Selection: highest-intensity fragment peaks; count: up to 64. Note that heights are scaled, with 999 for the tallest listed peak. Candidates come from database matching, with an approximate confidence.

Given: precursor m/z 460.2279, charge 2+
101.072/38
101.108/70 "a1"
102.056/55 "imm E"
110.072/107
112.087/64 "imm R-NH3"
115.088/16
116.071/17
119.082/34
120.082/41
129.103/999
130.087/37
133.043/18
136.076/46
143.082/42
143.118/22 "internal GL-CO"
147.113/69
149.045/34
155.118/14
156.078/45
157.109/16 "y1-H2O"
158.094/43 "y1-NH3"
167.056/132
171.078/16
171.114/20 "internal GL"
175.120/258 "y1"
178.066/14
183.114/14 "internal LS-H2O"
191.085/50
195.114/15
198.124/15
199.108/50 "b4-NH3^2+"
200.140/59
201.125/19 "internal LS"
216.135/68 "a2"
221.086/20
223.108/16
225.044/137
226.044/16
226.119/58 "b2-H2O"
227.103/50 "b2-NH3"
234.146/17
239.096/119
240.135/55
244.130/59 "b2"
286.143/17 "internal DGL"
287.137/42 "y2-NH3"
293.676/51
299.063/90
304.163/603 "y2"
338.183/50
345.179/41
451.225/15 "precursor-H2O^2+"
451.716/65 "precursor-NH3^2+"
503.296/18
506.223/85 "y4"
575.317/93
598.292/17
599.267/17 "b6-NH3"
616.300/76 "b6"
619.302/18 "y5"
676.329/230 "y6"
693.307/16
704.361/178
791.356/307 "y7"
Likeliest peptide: KDGLSDER (99%)
Elemental formula: C36H62N12O16; Calculated monoisotopic mass: 918.4407 Da; Bonds covered: 6 of 7; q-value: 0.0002; From protein: Ribosomal RNA processing protein 1 homolog B (RRP1B, Q14684); Measured neutral mass: 918.441 Da; Residues whose order the peaks leave open: S5-D6

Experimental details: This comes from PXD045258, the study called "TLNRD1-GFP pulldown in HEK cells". Sampled organism(s): Homo sapiens. Sample conditions: strain: HEK293T; material: cell lysate; genotype: transient expression of GFP; treatment: GFP bait (control); medium: DMEM with 10% fetal bovine serum; extract: GFP-Trap pulldown. The peptides result from digestion with trypsin. Fragmentation by HCD; spectra measured on Orbitrap Fusion Lumos.